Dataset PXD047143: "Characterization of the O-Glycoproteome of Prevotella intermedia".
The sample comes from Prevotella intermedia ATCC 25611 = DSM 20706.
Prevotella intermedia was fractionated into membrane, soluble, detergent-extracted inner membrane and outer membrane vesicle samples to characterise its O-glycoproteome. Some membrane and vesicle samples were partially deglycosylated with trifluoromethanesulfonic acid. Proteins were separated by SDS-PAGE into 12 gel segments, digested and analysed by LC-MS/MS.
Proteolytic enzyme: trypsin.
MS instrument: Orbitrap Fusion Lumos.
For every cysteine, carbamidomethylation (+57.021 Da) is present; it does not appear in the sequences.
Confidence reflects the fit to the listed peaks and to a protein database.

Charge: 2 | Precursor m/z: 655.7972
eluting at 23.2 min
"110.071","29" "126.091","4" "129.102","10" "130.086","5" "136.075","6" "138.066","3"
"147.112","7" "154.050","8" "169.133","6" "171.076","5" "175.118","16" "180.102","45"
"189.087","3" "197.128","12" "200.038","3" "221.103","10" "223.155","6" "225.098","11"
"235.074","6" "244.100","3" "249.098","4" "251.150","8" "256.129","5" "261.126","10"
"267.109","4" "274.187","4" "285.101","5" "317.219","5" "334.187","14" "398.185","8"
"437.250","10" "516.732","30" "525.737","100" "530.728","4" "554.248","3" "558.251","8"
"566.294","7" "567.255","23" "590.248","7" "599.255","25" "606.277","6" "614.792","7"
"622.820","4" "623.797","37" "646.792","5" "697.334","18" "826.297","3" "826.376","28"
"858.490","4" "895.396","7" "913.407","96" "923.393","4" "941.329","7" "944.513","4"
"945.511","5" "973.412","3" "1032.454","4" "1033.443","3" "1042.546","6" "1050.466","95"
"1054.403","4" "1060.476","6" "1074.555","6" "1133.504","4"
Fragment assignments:
y1 +R 175.12
y2 +V 274.19
y3 +Y 437.25
y4 +E 566.29
y5 +M 697.33
y6 +E 826.38
y7 +S 913.41
y8 +H 1050.47
y8²⁺ 525.74
y9²⁺ +M(ox) 599.26
b2 +IM(ox) 261.13
b3 +H 398.19
y7-H2O 895.40
y8-H2O 1032.45
y8-NH3 1033.44
y8-H2O²⁺ 516.73
y9-CH4SO 1133.50
y9-CH4SO²⁺ 567.26
y9-H2O²⁺ 590.25
b2-CH4SO 197.13
b3-CH4SO 334.19
b8-CH4SO 973.41
precursor-CH4SO²⁺ 623.80
precursor-H2O²⁺ 646.79
internal HS 225.10
internal M(ox)H 285.10
Imm-H 110.07
Imm-Y 136.08
Interpretation: IM(ox)HSEMEYVR
Match probability: 99%
Molecular formula: C55H87N15O18S2; Neutral mass: 1309.580 Da